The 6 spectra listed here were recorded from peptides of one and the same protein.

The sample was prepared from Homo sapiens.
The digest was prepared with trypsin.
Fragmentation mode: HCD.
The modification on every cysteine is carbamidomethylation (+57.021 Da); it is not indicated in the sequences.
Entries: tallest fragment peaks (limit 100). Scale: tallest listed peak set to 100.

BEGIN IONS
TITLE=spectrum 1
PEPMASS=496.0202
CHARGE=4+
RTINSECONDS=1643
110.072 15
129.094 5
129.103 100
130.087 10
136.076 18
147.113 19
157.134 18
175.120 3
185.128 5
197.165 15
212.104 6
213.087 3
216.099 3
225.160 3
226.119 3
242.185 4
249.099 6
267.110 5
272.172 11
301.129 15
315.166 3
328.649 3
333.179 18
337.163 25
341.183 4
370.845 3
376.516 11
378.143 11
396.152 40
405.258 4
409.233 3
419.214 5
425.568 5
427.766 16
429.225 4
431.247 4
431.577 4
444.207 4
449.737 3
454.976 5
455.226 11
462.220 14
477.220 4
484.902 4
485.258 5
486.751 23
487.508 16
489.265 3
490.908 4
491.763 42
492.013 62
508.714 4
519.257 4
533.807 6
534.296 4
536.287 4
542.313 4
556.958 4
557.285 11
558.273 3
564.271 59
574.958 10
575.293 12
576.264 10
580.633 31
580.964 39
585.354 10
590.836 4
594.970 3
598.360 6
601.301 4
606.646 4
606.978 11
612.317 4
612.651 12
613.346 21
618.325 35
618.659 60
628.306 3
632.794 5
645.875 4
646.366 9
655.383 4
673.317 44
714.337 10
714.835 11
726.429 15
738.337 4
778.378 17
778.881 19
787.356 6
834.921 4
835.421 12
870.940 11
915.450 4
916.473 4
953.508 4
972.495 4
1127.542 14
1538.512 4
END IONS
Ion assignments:
* 147.11 = y1+ +K
* 333.18 = y3+ +GE
* 462.22 = y4+ +E
* 576.26 = y5+ +N
* 673.32 = y6+ +P
* 337.16 = y6++
* 787.36 = y7+ +N
* 915.45 = y8+ +K
* 1127.54 = y10+ +PD
* 564.27 = y10++
* 376.52 = y10+++
* 632.79 = y11++ +H
* 714.34 = y12++ +Y
* 778.38 = y13++ +K
* 519.26 = y13+++
* 834.92 = y14++ +L
* 556.96 = y14+++
* 580.63 = y15+++ +A
* 618.33 = y16+++ +L
* 242.19 = b2+ +KL
* 427.77 = b7++
* 533.81 = b9++ +PD
* 612.32 = b16+++
* 129.10 = y1-H2O+
* 130.09 = y1-NH3+
* 315.17 = y3-H2O+
* 444.21 = y4-H2O+
* 328.65 = y6-NH3++
* 225.16 = b2-NH3+
* 645.88 = b11-H2O++
* 646.37 = b11-NH3++
* 491.76 = precursor-NH3++++
* 341.18 = internal PDK
* 429.23 = internal KYH
* 455.23 = internal PDKN
* 542.31 = internal LKYH
* 110.07 = imm H
* 136.08 = imm Y
* 492.01 = precursor-NH3++++ isotope
* 580.96 = y15+++ isotope
* 618.66 = y16+++ isotope
* 714.84 = y12++ isotope
* 778.88 = y13++ isotope
Top candidate: KLALKYHPDKNPNEGEK [0.99]

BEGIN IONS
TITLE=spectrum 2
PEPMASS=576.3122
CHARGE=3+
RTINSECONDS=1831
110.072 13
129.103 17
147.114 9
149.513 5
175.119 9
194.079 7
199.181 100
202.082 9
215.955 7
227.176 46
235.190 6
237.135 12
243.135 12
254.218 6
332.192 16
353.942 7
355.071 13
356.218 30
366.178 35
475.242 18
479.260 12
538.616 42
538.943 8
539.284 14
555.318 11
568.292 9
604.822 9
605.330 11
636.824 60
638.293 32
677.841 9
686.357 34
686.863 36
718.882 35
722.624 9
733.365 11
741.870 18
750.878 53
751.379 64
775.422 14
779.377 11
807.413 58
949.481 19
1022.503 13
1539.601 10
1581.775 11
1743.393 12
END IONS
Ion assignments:
* 147.11 = y1+ +K
* 332.19 = y3+ +GQ
* 779.38 = y7+
* 1022.50 = y9+ +DK
* 568.29 = y10++ +I
* 636.82 = y11++ +H
* 686.36 = y12++ +V
* 750.88 = y13++ +E
* 807.41 = y14++ +L
* 538.62 = y14+++
* 227.18 = b2+ +IL
* 356.22 = b3+ +E
* 129.10 = y1-H2O+
* 604.82 = y11-CH4SO++
* 677.84 = y12-NH3++
* 718.88 = y13-CH4SO++
* 741.87 = y13-H2O++
* 775.42 = y14-CH4SO++
* 199.18 = a2+
* 237.14 = internal VH
* 243.14 = internal LE
* 366.18 = internal EVH
* 479.26 = internal LEVH
* 110.07 = imm H
* 686.86 = y12++ isotope
* 751.38 = y13++ isotope
Top candidate: ILEVHIDKGM[Oxidation]KDGQK [0.95]

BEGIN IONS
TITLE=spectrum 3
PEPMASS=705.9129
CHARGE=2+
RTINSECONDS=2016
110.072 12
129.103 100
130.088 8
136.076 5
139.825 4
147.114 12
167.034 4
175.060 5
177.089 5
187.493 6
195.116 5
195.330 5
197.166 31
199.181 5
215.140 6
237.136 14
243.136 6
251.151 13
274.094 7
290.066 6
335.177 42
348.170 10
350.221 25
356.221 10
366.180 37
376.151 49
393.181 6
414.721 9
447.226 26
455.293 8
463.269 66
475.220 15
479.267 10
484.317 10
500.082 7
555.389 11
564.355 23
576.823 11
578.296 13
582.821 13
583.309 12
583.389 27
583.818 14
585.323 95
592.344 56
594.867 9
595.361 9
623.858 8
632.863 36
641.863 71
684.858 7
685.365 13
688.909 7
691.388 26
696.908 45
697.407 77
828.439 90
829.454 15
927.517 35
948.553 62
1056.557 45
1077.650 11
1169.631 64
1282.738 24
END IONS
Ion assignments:
* 147.11 = y1+ +K
* 335.18 = y3+ +GM
* 463.27 = y4+ +K
* 578.30 = y5+ +D
* 691.39 = y6+ +I
* 828.44 = y7+ +H
* 414.72 = y7++
* 927.52 = y8+ +V
* 1056.56 = y9+ +E
* 1169.63 = y10+ +L
* 585.32 = y10++
* 1282.74 = y11+ +I
* 641.86 = y11++
* 484.32 = b4+
* 583.39 = b5+ +V
* 948.55 = b8+ +HID
* 632.86 = b11++ +KGM
* 129.10 = y1-H2O+
* 130.09 = y1-NH3+
* 576.82 = y10-NH3++
* 623.86 = b11-H2O++
* 555.39 = a5+
* 696.91 = precursor-H2O++
* 697.41 = precursor-NH3++
* 215.14 = internal LE-CO
* 237.14 = internal VH
* 243.14 = internal LE
* 251.15 = internal HI
* 348.17 = internal EVH-H2O
* 350.22 = internal VHI
* 356.22 = internal ILE
* 366.18 = internal EVH
* 479.27 = internal LEVH
* 110.07 = imm H
Top candidate: KILEVHIDKGMK [0.95]

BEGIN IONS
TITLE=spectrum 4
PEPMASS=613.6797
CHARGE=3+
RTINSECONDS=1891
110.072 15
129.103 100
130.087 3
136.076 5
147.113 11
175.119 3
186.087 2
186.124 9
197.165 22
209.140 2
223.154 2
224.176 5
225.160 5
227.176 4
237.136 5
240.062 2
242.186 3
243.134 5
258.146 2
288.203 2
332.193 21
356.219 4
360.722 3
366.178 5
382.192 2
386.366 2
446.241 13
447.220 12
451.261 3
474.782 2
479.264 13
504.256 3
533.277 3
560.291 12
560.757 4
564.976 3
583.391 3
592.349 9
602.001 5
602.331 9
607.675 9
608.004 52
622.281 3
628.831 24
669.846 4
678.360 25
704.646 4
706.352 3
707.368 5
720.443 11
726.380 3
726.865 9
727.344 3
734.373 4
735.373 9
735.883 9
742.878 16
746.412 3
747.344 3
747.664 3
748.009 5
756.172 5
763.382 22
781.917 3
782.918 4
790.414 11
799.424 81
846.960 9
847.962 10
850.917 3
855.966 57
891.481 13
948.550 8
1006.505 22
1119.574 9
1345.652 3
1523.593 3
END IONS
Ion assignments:
* 147.11 = y1+ +K
* 332.19 = y3+ +GQ
* 447.22 = y4+ +D
* 706.35 = y6+ +MK
* 763.38 = y7+ +G
* 382.19 = y7++
* 891.48 = y8+ +K
* 446.24 = y8++
* 1006.51 = y9+ +D
* 1119.57 = y10+ +I
* 560.29 = y10++
* 628.83 = y11++ +H
* 678.36 = y12++ +V
* 742.88 = y13++ +E
* 799.42 = y14++ +L
* 855.97 = y15++ +I
* 242.19 = b2+ +KI
* 583.39 = b5+ +LEV
* 720.44 = b6+ +H
* 360.72 = b6++
* 948.55 = b8+ +ID
* 474.78 = b8++
* 782.92 = b14++
* 846.96 = b15++ +Q
* 129.10 = y1-H2O+
* 130.09 = y1-NH3+
* 258.15 = y2-NH3+
* 669.85 = y12-NH3++
* 734.37 = y13-NH3++
* 790.41 = y14-H2O++
* 224.18 = b2-H2O+
* 225.16 = b2-NH3+
* 607.68 = precursor-H2O+++
* 608.00 = precursor-NH3+++
* 186.09 = internal GQ
* 186.12 = internal KG
* 209.14 = internal VH-CO
* 227.18 = internal IL
* 237.14 = internal VH
* 243.13 = internal LE
* 356.22 = internal ILE
* 366.18 = internal EVH
* 479.26 = internal LEVH
* 110.07 = imm H
Top candidate: KILEVHIDKGMKDGQK [0.99]

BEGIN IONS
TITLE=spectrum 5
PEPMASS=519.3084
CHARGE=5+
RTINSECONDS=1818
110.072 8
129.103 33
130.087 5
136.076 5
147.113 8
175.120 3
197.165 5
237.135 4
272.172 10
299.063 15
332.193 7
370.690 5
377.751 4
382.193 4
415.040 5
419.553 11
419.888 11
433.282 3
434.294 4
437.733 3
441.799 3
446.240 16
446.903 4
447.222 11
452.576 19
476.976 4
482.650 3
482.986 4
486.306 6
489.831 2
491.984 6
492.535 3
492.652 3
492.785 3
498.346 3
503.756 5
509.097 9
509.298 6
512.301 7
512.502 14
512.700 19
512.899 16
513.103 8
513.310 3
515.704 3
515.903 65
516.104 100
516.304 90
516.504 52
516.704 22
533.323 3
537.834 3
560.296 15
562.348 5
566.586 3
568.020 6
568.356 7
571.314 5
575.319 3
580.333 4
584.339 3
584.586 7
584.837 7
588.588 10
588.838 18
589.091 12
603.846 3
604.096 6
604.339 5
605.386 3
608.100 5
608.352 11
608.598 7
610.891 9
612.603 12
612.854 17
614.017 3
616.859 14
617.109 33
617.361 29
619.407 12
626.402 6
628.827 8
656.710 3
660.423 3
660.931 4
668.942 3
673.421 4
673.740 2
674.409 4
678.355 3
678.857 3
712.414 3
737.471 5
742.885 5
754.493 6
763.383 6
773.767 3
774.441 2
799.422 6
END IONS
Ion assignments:
* 147.11 = y1+ +K
* 332.19 = y3+ +GQ
* 447.22 = y4+ +D
* 575.32 = y5+ +K
* 763.38 = y7+ +GM
* 382.19 = y7++
* 446.24 = y8++ +K
* 503.76 = y9++ +D
* 560.30 = y10++ +I
* 628.83 = y11++ +H
* 419.55 = y11+++
* 678.36 = y12++ +V
* 452.58 = y12+++
* 742.89 = y13++ +E
* 799.42 = y14++ +L
* 626.40 = b5+
* 754.49 = b6+ +K
* 377.75 = b6++
* 441.80 = b7++ +K
* 498.35 = b8++ +I
* 619.41 = b10++ +LE
* 668.94 = b11++ +V
* 737.47 = b12++ +H
* 491.98 = b12+++
* 568.02 = b14+++ +ID
* 129.10 = y1-H2O+
* 130.09 = y1-NH3+
* 437.73 = y8-NH3++
* 433.28 = b7-NH3++
* 489.83 = b8-NH3++
* 610.89 = b10-NH3++
* 660.42 = b11-NH3++
* 515.70 = precursor-H2O^5
* 515.90 = precursor-NH3^5
* 110.07 = imm H
* 419.89 = y11+++ isotope
* 516.10 = precursor-NH3^5 isotope
* 516.30 = precursor-NH3^5 2nd isotope
* 516.50 = precursor-NH3^5 3rd isotope
* 568.36 = b14+++ isotope
* 678.86 = y12++ isotope
Top candidate: KIVREKKILEVHIDKGMKDGQK [0.99]

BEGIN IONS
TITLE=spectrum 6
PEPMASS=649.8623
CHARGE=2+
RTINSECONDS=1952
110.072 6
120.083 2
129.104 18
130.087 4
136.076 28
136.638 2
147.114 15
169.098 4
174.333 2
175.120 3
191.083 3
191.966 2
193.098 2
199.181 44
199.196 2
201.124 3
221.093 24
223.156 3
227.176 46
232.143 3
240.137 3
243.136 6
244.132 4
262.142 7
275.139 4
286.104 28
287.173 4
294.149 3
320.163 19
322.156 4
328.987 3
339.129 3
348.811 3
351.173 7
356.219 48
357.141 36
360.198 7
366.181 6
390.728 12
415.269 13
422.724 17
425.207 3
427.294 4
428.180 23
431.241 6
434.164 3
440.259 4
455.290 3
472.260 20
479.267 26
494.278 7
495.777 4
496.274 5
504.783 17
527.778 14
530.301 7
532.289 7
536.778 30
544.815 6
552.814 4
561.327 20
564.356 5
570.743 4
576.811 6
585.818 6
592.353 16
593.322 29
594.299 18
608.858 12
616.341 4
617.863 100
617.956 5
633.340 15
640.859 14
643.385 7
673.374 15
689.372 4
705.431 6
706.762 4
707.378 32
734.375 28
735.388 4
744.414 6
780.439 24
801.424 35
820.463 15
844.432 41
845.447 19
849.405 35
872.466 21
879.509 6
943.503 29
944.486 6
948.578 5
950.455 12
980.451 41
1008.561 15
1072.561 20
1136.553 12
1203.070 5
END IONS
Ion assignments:
* 147.11 = y1+ +K
* 294.15 = y2+ +M[Oxidation]
* 351.17 = y3+ +G
* 479.27 = y4+ +K
* 594.30 = y5+ +D
* 707.38 = y6+ +I
* 844.43 = y7+ +H
* 422.72 = y7++
* 943.50 = y8+ +V
* 472.26 = y8++
* 1072.56 = y9+ +E
* 536.78 = y9++
* 593.32 = y10++ +L
* 227.18 = b2+ +IL
* 356.22 = b3+ +E
* 455.29 = b4+ +V
* 592.35 = b5+ +H
* 705.43 = b6+ +I
* 820.46 = b7+ +D
* 576.81 = b10++ +KGM[Oxidation]
* 129.10 = y1-H2O+
* 130.09 = y1-NH3+
* 287.17 = y3-CH4SO+
* 415.27 = y4-CH4SO+
* 643.39 = y6-CH4SO+
* 689.37 = y6-H2O+
* 780.44 = y7-CH4SO+
* 879.51 = y8-CH4SO+
* 440.26 = y8-CH4SO++
* 504.78 = y9-CH4SO++
* 527.78 = y9-H2O++
* 494.28 = b9-H2O++
* 199.18 = a2+
* 427.29 = a4+
* 564.36 = a5+
* 617.86 = precursor-CH4SO++
* 640.86 = precursor-H2O++
* 366.18 = internal EVH
* 110.07 = imm H
Top candidate: ILEVHIDKGM[Oxidation]K [0.99]

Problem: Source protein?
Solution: DnaJ homolog subfamily A member 1 (DNAJA1, P31689).

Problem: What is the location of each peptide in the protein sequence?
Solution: KLALKYHPDKNPNEGEK (28-44), KIVREKKILEVHIDKGMKDGQK (200-221), KILEVHIDKGMK (206-217), KILEVHIDKGMKDGQK (206-221), ILEVHIDKGMK (207-217), ILEVHIDKGMKDGQK (207-221).

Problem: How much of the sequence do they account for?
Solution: 10% of the protein: 39 of 397 residues.